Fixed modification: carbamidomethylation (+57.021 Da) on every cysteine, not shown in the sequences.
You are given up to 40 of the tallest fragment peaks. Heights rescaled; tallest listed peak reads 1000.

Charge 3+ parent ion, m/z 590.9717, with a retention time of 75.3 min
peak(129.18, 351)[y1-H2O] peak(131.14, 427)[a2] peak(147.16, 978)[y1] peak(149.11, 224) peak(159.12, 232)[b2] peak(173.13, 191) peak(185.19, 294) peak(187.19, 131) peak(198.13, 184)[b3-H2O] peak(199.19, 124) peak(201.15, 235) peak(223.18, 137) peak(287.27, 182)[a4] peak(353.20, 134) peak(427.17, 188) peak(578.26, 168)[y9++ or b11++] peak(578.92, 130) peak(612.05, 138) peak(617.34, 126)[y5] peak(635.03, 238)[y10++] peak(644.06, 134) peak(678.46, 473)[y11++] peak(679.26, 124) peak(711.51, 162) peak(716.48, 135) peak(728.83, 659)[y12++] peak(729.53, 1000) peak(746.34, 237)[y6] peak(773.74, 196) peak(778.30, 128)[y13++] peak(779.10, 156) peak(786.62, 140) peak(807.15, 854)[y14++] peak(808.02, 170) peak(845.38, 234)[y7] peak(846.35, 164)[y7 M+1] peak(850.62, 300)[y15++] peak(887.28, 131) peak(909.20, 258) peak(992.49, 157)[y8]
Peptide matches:
1) ASGVTSLYFVEEGQRK, 99%
Modified residues: none
Monoisotopic mass: 1769.8948 Da
Intensity explained: 57%
Neutral mass: 1769.893 Da
Order not fixed by the main ion series: L7-Y8, E12-R15

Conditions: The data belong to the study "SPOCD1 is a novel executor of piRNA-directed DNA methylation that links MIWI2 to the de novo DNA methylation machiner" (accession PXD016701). Sample origin: Mus musculus. The study asks how the piRNA-guided protein MIWI2 directs de novo DNA methylation of young transposable elements in male foetal germ cells. Anti-HA affinity purifications from foetal testes of mice carrying HA-tagged SPOCD1 were compared with the same purification from wild-type testes to find SPOCD1-associated proteins, with lysates treated with benzonase. Sample conditions: material: foetal testis; time: embryonic day 16.5; genotype: wild type; treatment: benzonase; extract: anti-HA immunoprecipitation. The peptides result from digestion with trypsin. Acquired on Orbitrap Fusion Lumos with HCD. Expect fragment mass errors of up to 0.5 m/z.